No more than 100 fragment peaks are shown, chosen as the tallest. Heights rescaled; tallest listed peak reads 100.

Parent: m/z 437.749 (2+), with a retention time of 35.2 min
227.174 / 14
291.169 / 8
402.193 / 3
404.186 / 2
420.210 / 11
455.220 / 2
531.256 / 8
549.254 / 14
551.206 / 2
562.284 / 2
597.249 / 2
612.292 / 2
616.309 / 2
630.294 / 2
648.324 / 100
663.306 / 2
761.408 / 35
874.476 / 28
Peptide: ILVEEGSK
Match confidence: firm
Calculated monoisotopic mass: 873.4807 Da; Backbone bonds with an ion: 5 of 7; Precursor neutral mass: 873.483 Da; Residues whose order the peaks leave open: G6-K8
Assigned peaks:
mz,ion
227.17,b(2)+
291.17,y(3)+
420.21,y(4)+
549.25,y(5)+
648.32,y(6)+
761.41,y(7)+

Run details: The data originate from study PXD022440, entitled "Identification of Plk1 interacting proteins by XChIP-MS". The sample is from Xenopus laevis. The study asks which chromatin-bound and nuclear proteins interact with Polo-like kinase 1 during unperturbed DNA replication in Xenopus egg extracts. Sperm nuclei replicated in extract for 15 or 60 minutes were cross-linked, their chromatin was sheared, and it was immunoprecipitated with anti-Plk1 or pre-immune control serum before shotgun proteomics. Formaldehyde cross-linked nuclei, sonication, immunoprecipitation with anti-Plk1 or pre-immune serum on protein A Sepharose, short SDS-PAGE, in-gel trypsin digestion; nanoRSLC C18 75 cm, 180 min gradient, TripleTOF 4600, DDA top 20 CID. Recorded for this sample: material: chromatin immunoprecipitate from sperm nuclei replicated in egg extract; extract: formaldehyde cross-linked chromatin immunoprecipitation, in-gel tryptic digest. Cleavage enzyme: trypsin. The peptides were measured on TripleTOF 4600.